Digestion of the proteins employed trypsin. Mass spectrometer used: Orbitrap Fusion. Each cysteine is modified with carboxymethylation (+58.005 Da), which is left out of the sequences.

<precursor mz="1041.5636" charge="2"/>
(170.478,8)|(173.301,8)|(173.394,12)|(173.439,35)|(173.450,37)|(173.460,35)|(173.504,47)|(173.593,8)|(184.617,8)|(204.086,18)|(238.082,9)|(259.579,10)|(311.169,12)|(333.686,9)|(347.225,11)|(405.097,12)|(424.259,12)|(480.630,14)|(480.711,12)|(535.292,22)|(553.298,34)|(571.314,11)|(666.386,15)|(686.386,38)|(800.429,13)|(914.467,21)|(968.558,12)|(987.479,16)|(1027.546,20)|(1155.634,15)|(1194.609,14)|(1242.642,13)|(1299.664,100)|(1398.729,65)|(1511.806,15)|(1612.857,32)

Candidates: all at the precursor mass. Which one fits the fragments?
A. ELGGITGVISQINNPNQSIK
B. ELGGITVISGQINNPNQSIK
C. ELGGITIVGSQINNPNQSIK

Final answer: C, ELGGITIVGSQINNPNQSIK.

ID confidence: almost certain
Assigned peaks: 347.225: y3 | 553.298: b6-H2O | 571.314: b6 | 666.386: b7-H2O | 686.386: y6 | 800.429: y7 | 914.467: y8 | 1027.546: y9 | 1155.634: y10 | 1242.642: y11 | 1299.664: y12 | 1398.729: y13 | 1511.806: y14 | 1612.857: y15